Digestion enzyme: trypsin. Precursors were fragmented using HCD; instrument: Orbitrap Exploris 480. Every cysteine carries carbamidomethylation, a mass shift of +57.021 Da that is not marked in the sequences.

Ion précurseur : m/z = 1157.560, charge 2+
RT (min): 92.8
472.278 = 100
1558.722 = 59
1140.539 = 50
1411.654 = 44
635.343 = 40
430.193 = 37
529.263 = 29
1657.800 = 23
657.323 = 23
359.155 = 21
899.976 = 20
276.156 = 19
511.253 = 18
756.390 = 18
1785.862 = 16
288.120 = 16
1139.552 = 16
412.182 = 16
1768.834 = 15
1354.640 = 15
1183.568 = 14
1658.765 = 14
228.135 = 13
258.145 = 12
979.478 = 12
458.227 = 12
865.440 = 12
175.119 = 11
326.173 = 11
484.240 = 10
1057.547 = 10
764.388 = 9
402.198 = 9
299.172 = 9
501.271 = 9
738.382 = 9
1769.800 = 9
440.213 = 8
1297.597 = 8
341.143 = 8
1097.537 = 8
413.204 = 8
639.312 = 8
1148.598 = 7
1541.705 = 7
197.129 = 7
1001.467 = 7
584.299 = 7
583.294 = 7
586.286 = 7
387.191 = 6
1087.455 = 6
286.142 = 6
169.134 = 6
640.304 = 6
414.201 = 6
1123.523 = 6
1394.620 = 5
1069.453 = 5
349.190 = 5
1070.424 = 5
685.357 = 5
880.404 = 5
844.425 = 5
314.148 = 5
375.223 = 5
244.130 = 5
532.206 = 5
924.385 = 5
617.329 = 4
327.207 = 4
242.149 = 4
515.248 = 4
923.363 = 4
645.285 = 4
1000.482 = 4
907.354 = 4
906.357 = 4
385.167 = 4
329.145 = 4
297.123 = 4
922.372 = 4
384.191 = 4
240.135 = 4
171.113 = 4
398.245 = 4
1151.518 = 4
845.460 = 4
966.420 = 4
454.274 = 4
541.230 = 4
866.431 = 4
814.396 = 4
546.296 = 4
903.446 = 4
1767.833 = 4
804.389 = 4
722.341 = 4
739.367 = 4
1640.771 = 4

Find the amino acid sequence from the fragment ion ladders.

A neutral mass of 2313.105 Da follows from the precursor at m/z 1157.560 with charge 2+.

y series, read from the C-terminus, starting from water plus a proton (19.018):
y2 276.156: +257.138 = a gap (could be E + K, or R + T, in either order)
y3 375.223: +99.067 = V
y4 472.278: +97.055 = P
y5 635.343: +163.065 = Y
y6 764.388: +129.045 = E
y7 865.440: +101.052 = T
y8 979.478: +114.038 = N
y10 1183.568: +204.090 = a gap (could be F + G, in either order)
y11 1297.597: +114.029 = N
y? 1411.654: +114.057 = maybe N, or G + G
y? 1558.722: +147.068 = F
y? 1657.800: +99.078 = V
y? 1785.862: +128.062 = Q
From the final y ion to the whole peptide (MH+): 528.25 = an open gap

b ladder from the N-terminus, baseline proton = 1.007:
b? 244.130: +243.123 = a gap (could be D + K, or R + S, in either order)
b? 359.155: +115.025 = D
b? 430.193: +71.038 = A
b? 529.263: +99.070 = V
b? 657.323: +128.060 = Q
b? 756.390: +99.067 = V

The steps fix {243.123}DAVQVF{114.057}N{204.090}NTEYPV{257.138}, where a mass stands for residues that they leave open.

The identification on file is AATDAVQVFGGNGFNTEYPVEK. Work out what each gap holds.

AAT accounts for the 243.123 gap (calc. 243.122).
GG accounts for the 114.057 gap (calc. 114.043).
GF accounts for the 204.090 gap (calc. 204.090).
EK accounts for the 257.138 gap (calc. 257.138).
The whole peptide comes to 2313.091 Da, against 2313.105 measured.

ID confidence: 99%
Peak labels: 169.134 [PV-CO internal]; 171.113 [AV internal]; 197.129 [PV internal]; 228.135 [VQ internal]; 244.130 [b3+]; 258.145 [y2-H2O+]; 276.156 [y2+]; 286.142 [DAV internal]; 288.120 [ATD internal]; 299.172 [AVQ internal]; 326.173 [PVE internal]; 327.207 [VQV internal]; 341.143 [b4-H2O+]; 359.155 [b4+]; 375.223 [y3+]; 387.191 [TDAV internal]; 402.198 [a5+]; 412.182 [b5-H2O+]; 414.201 [DAVQ internal]; 430.193 [b5+]; 454.274 [y4-H2O+]; 472.278 [y4+]; 501.271 [a6+]; 511.253 [b6-H2O+]; 529.263 [b6+]; 617.329 [y5-H2O+]; 635.343 [y5+]; 639.312 [b7-H2O+]; 640.304 [b7-NH3+]; 657.323 [b7+]; 738.382 [b8-H2O+]; 739.367 [b8-NH3+]; 756.390 [b8+]; 764.388 [y6+]; 865.440 [y7+]; 979.478 [y8+]; 1000.482 [b11-NH3+]; 1183.568 [y10+]; 1297.597 [y11+]; 1354.640 [y12+]; 1394.620 [y13-NH3+]; 1411.654 [y13+]; 1541.705 [y14-NH3+]; 1558.722 [y14+]; 1640.771 [y15-NH3+]; 1657.800 [y15+]; 1767.833 [y16-H2O+]; 1768.834 [y16-NH3+]; 1785.862 [y16+]